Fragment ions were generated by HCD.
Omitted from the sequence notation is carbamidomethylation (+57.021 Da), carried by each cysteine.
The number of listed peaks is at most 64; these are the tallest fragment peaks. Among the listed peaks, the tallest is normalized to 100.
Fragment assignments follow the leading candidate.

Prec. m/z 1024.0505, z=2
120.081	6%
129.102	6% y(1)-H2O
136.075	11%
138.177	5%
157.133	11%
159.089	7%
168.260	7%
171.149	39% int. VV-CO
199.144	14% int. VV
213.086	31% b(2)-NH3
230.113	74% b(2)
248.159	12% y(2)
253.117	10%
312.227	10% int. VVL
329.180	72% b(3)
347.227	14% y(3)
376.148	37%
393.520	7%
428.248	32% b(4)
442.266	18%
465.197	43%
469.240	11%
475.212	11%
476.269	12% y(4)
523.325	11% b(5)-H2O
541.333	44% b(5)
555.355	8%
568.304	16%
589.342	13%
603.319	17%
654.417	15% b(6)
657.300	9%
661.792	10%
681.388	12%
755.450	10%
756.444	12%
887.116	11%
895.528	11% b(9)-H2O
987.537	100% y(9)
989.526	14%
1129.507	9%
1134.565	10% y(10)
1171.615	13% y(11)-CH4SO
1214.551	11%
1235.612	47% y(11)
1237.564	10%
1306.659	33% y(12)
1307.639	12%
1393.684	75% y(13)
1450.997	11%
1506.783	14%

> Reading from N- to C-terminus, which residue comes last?
It is lysine (K).

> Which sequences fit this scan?
TQVVLLSATM(ox)PSDVLEVTK
Match probability: 0.99
Not ruled out: n/a

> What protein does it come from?
Eukaryotic initiation factor 4A-I (EIF4A1, P60842), residues 207 to 225.